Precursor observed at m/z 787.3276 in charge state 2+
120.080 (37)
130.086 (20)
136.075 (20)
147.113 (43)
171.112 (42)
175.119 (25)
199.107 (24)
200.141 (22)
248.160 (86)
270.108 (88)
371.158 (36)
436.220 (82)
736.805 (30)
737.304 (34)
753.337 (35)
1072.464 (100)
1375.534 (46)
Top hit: TPGDMGFDWMGMTK - 99%
Share of listed intensity explained: 91%
Bond coverage: 8 of 13
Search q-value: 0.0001
Protein match: Fucoxanthin chlorophyll a/c light-harvesting protein (Lhcr10, B8C2Y4)
Position in protein: 160-173
Observed mass: 1572.641 Da
Order not fixed by the main ion series: G3-D4, G6-D8, W9-M10, G11-M12
Ion assignments:
ion	m/z
y9	1072.464
internal PGD	270.108
y2	248.160
y4	436.220
y12	1375.534
y1	147.113
a2	171.112
imm(F)	120.080
b4	371.158
y6	753.337
y13++ isotope	737.304
y13++	736.805
b2	199.107
y1-NH3	130.086

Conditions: Experimental condition: organism: Thalassiosira pseudonana; strain: CCMP1335; material: whole cells; treatment: zinc added (no cobalt); time: log phase; medium: EDTA-buffered trace metal seawater medium. Protein digestion was performed with trypsin. Source instrument: Q Exactive.